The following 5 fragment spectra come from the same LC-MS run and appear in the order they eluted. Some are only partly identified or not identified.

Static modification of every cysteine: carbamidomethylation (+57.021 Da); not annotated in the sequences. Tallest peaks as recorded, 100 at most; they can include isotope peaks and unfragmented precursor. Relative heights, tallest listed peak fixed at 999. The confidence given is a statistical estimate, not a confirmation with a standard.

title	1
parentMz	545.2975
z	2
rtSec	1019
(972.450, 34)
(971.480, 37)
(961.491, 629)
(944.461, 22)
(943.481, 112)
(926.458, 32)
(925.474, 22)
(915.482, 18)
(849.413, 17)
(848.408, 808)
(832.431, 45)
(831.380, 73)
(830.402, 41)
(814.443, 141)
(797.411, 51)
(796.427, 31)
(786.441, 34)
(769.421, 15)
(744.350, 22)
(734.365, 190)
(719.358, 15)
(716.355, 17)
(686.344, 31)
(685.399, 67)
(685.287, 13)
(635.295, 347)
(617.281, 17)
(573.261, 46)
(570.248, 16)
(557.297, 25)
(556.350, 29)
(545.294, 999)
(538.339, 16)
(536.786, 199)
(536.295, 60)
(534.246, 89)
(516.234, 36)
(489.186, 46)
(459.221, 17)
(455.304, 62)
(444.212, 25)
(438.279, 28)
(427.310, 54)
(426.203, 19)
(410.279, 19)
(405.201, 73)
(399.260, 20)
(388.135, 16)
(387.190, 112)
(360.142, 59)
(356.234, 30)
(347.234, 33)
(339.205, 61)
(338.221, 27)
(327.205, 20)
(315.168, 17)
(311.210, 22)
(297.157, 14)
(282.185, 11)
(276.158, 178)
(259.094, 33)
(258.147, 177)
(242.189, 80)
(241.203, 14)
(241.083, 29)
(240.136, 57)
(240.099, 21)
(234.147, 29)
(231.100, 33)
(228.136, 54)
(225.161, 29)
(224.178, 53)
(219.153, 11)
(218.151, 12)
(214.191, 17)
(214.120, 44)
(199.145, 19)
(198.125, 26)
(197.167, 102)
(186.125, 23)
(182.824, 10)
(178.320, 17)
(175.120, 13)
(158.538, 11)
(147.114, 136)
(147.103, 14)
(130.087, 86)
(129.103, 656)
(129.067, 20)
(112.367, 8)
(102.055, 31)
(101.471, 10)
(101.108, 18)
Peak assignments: y1 +K 147.114, y2 +E 276.158, y6 719.358, y8 +EI 961.491, b2 +KE 258.147, b5 +IEG 557.297, b6 +E 686.344, b7 +K 814.443, b8 +E 943.481, y1-18 129.103, y1-17 130.087, y8-17 944.461, b2-18 240.136, b7-18 796.427, b7-17 797.411, b8-18 925.474, b8-17 926.458, a1 101.108, a7 786.441, a8 915.482, p-18^2 536.295, p-17^2 536.786, p^2 545.294, int. GEK-18 297.157, int. GEK 315.168, int. EKE 387.190, int. EGEK 444.212, Imm-E 102.055
Best candidate: KEIEGEKEK (prob. 0.60) / KEKEEGIEK (prob. 0.40)
The fragments do not clearly separate these candidates.
Observed mass: 1088.580 Da
Probably mixed in: KLNVTEQEK (2+, m/z 544.81): b2 242.189, b3 356.234, b4 455.304, b5 556.350, b6 685.399

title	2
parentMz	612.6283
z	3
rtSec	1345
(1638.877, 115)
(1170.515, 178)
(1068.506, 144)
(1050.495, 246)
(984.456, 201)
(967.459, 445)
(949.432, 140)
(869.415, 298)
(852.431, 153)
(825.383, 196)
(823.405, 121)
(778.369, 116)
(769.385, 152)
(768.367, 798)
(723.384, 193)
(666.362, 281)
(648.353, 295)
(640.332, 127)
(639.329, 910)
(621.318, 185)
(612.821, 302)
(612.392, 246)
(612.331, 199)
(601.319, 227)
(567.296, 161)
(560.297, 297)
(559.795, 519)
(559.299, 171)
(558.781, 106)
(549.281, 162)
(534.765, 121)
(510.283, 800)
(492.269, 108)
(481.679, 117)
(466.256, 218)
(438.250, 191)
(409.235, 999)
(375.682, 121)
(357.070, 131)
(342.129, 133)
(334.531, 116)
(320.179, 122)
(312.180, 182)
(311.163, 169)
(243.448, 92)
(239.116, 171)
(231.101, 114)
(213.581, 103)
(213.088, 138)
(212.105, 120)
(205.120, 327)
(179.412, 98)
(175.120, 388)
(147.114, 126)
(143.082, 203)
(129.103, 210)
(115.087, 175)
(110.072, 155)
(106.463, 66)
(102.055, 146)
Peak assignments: y1 +R 175.120, y2 +H 312.180, y3 +P 409.235, y3^2 205.120, y4 +T 510.283, y5 +E 639.329, y6 +E 768.367, y7 +T 869.415, y8 +D 984.456, y10 +GE 1170.515, b2 +AA 143.082, b6 567.296, b7 +V 666.362, b8 +G 723.384, b9 +E 852.431, b10 +D 967.459, b11 +T 1068.506, b11^2 534.765, y4-18 492.269, y5-18 621.318, y5-18^2 311.163, y6-18^2 375.682, b3-18 212.105, b6-18 549.281, b7-18 648.353, b10-18 949.432, b11-18 1050.495, a2 115.087, int. TE-18 213.088, int. TE 231.101, int. HT 239.116, Imm-E 102.055, Imm-H 110.072, y5 iso1 640.332
Best candidate: AASVHTVGEDTEETPHR (prob. 0.99)
Observed mass: 1834.863 Da

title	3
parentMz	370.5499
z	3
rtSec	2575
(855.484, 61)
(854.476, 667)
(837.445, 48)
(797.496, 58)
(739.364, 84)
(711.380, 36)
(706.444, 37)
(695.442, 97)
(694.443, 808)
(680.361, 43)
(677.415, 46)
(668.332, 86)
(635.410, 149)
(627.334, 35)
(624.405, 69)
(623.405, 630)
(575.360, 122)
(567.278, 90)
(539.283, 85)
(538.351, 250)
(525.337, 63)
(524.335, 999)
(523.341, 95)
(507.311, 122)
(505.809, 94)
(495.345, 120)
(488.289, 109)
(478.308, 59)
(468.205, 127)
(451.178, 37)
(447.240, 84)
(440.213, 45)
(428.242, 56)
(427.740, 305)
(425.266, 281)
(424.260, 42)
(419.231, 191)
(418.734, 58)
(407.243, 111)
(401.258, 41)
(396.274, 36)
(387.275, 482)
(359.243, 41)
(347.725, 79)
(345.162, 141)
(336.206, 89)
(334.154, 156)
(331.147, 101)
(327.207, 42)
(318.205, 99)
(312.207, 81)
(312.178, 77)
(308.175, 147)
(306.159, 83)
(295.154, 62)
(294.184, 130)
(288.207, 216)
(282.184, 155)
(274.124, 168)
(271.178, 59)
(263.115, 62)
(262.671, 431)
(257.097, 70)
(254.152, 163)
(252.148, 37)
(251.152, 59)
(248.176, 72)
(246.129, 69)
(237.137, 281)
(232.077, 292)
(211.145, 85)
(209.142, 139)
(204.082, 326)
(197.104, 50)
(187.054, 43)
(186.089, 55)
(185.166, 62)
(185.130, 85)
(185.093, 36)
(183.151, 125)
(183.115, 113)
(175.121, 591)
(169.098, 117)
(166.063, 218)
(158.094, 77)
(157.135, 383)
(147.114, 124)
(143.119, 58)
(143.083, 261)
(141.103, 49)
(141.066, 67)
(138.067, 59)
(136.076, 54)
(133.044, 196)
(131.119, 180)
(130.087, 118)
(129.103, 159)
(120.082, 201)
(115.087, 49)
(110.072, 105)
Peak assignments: y1 +R 175.121, y2 +I 288.207, y3 +V 387.275, y4 +H 524.335, y4^2 262.671, y5 +V 623.405, y5^2 312.207, y6 +A 694.443, y6^2 347.725, y7 +C 854.476, y7^2 427.740, b2 +AA 143.083, y1-17 158.094, y2-17 271.178, y4-17 507.311, y6-17 677.415, y7-17 837.445, y7-17^2 419.231, a2 115.087, int. AL-28 157.135, int. AL 185.130, int. CA-28 204.082, int. VH-28 209.142, int. CA 232.077, int. VH 237.137, int. LC-28 246.129, int. LC 274.124, int. AVH 308.175, int. CAV 331.147, int. VHV 336.206, int. ALC 345.162, int. AVHV 407.243, int. CAVH 468.205, Imm-H 110.072, Imm-C(cam) 133.044, y7^2 iso1 428.242, y4 iso1 525.337, y5 iso1 624.405, y6 iso1 695.442, y7 iso1 855.484
Best candidate: AALCAVHVIR (prob. 0.99)
Observed mass: 1108.628 Da
Probably mixed in: VGRPIVEALR (3+, m/z 370.57): y3 359.243, y4 488.289, b5 523.341, y7 797.496

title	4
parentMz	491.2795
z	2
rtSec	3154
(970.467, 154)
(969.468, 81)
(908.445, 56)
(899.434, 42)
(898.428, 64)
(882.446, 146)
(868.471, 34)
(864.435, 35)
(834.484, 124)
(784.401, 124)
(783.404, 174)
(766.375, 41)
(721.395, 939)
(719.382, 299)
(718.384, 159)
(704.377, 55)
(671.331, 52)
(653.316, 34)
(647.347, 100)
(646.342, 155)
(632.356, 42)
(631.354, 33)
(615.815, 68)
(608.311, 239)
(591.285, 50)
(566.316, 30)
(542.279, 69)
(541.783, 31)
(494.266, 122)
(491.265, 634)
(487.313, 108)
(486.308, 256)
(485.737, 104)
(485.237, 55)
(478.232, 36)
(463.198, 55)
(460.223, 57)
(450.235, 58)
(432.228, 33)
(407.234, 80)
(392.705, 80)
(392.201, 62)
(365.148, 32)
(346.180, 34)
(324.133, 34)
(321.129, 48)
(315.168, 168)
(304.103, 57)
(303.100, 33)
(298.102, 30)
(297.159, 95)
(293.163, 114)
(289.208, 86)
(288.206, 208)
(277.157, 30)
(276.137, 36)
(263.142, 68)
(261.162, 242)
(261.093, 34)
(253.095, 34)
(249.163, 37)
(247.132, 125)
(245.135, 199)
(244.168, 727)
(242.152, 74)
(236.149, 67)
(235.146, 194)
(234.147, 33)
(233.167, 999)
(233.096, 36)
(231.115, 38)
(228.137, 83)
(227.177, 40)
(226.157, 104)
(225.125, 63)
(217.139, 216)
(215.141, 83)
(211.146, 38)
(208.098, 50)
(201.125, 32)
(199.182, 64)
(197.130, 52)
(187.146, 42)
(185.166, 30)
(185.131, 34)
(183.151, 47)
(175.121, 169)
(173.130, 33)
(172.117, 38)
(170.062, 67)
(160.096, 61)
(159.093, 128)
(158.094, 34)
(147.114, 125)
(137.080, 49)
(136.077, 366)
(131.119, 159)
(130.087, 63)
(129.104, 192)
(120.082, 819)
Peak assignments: y1 +K 147.114, y2 +P 244.168, y3 +Y 407.234, y4 +S 494.266, y5 +N 608.311, y6 +I 721.395, y7 +I 834.484, b2 +FI 261.162, y1-18 129.104, y1-17 130.087, y2-18 226.157, y5-17 591.285, a2 233.167, int. II-28 199.182, int. II 227.177, int. IN 228.137, int. INS-18 297.159, int. INS 315.168, int. NSY 365.148, int. INSY 478.232, Imm-F 120.082, Imm-Y 136.077, Imm-Y iso1 137.080
Best candidate: FIINSYPK (prob. 0.99)
Observed mass: 980.544 Da

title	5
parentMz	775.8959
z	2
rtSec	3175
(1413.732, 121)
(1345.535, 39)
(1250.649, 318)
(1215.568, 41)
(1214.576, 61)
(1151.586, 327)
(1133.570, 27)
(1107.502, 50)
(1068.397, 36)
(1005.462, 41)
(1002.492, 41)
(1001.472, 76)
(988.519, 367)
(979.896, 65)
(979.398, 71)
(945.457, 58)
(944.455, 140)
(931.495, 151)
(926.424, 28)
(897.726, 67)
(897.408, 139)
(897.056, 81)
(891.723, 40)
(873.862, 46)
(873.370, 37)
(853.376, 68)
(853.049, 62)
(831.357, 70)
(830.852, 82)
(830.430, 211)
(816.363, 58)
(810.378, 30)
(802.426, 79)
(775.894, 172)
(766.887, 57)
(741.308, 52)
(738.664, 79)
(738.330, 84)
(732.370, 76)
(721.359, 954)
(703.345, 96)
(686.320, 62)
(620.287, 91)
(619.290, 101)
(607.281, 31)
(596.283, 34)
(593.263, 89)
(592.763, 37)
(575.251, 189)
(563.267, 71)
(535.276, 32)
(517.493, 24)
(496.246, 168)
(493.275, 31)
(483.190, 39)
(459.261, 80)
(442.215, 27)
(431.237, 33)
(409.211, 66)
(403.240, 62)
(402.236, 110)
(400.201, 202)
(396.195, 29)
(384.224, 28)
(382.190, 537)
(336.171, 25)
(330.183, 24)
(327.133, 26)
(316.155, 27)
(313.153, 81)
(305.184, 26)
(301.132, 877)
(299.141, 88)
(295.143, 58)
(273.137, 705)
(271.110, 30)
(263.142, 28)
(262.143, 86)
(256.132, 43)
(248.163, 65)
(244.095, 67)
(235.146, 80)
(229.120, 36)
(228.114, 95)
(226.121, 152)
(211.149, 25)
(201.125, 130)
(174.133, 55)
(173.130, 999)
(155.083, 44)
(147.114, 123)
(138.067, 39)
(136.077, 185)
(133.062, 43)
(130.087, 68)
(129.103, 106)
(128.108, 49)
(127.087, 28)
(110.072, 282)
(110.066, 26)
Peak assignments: y1 +K 147.114, y2 +D 262.143, y3 +F 409.211, y4 +S 496.246, y6 +PQ 721.359, y8 +PL 931.495, y9 +G 988.519, y10 +Y 1151.586, y11 +V 1250.649, y12 +Y 1413.732, b2 +HY 301.132, b3 +V 400.201, b4 +Y 563.267, b7 +GPL 830.430, y1-18 129.103, y1-17 130.087, y5-17 607.281, y6-18 703.345, y10-18 1133.570, b3-18 382.190, a2 273.137, p-18^2 766.887, p^2 775.894, int. GP-28 127.087, int. GP 155.083, int. PQ 226.121, int. YV-28 235.146, int. YV 263.142, int. PQS-18 295.143, int. PQS 313.153, int. YGPL 431.237, int. PQSFD 575.251, Imm-H 110.072, Imm-Y 136.077
Best candidate: HYVYGPLPQSFDK (prob. 0.99)
Observed mass: 1549.777 Da

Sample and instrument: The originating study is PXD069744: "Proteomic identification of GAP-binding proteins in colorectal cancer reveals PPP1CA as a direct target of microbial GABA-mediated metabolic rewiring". Organism: Homo sapiens. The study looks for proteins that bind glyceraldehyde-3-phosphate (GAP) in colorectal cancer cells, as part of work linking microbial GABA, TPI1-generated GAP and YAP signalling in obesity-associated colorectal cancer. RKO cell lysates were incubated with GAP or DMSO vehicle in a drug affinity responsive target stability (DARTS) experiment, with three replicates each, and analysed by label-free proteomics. The sample: strain: RKO; material: cell lysate; health: colorectal cancer; treatment: vehicle (DMSO). The protease used was trypsin. Recorded with HCD fragmentation (instrument: Orbitrap Fusion Lumos).